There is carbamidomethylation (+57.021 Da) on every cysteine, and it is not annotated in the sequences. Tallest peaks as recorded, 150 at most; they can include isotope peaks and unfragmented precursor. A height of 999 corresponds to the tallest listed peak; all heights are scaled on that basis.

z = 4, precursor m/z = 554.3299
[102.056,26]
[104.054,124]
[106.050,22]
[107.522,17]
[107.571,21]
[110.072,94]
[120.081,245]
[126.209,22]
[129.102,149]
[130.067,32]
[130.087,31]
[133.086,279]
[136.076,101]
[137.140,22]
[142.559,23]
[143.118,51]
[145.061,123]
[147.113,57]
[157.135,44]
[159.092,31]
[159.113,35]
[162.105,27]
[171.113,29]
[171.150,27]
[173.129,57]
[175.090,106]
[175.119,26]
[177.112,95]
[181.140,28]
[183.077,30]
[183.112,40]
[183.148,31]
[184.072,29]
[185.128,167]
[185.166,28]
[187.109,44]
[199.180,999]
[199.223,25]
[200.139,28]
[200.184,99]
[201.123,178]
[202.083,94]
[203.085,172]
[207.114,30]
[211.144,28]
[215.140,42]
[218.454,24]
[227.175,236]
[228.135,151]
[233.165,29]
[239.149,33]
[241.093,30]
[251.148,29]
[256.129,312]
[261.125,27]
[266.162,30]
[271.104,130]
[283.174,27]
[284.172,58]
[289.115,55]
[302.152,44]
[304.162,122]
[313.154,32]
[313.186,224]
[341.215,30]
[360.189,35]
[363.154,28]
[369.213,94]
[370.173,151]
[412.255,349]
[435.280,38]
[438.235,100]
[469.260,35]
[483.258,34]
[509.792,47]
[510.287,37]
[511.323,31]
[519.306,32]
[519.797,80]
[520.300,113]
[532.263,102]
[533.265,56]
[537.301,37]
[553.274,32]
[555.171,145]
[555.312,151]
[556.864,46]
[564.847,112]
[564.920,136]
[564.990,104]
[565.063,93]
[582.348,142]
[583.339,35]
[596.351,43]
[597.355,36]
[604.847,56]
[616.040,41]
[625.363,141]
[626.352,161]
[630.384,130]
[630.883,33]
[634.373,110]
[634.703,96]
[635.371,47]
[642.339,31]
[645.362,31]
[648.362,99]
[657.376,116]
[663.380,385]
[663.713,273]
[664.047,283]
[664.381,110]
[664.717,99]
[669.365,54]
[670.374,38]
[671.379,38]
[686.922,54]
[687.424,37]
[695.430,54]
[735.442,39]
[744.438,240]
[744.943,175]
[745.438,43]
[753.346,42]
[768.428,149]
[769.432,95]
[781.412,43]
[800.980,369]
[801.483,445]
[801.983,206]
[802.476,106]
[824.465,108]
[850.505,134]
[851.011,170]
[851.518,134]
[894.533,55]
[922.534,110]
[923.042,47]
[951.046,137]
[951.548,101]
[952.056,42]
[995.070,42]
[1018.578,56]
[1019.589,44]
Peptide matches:
* LLSGGSVLDIIKHIVAKGEHK | secure
Modifications: none | Theoretical neutral mass: 2213.2896 Da | Intensity explained: 47% | Measured neutral mass: 2213.290 Da
Ion assignments:
102.056 → immonium E
110.072 → immonium H
129.102 → y1-H2O
130.087 → y1-NH3
147.113 → y1
184.072 → int. SGG-H2O
199.180 → a2
200.184 → a2 iso1
202.083 → int. SGG
207.114 → y3²⁺
227.175 → b2
266.162 → y2-H2O
284.172 → y2
289.115 → int. SGGS
509.792 → y9²⁺
596.351 → y16³⁺
630.384 → y11²⁺
630.883 → y11²⁺ iso1
634.373 → y18³⁺
634.703 → y18³⁺ iso1
663.380 → y19³⁺
663.713 → y19³⁺ iso1
664.047 → y19³⁺ iso2
664.381 → y19³⁺ iso3
669.365 → y6
670.374 → y6 iso1
686.922 → y12²⁺
687.424 → y12²⁺ iso1
735.442 → y13-H2O²⁺
744.438 → y13²⁺
744.943 → y13²⁺ iso1
745.438 → y13²⁺ iso2
768.428 → y7
769.432 → y7 iso1
800.980 → y14²⁺
801.483 → y14²⁺ iso1
801.983 → y14²⁺ iso2
824.465 → b9-H2O
850.505 → y15²⁺
851.011 → y15²⁺ iso1
851.518 → y15²⁺ iso2
922.534 → y17²⁺
923.042 → y17²⁺ iso1
951.046 → y18²⁺
951.548 → y18²⁺ iso1
952.056 → y18²⁺ iso2
1018.578 → y9
1019.589 → y9 iso1

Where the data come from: Species: Homo sapiens. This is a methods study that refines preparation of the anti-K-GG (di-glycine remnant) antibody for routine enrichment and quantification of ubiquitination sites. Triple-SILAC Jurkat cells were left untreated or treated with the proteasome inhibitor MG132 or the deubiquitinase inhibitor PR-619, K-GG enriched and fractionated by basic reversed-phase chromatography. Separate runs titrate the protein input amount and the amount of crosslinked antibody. Digestion: trypsin. For these spectra the fragmentation method was HCD.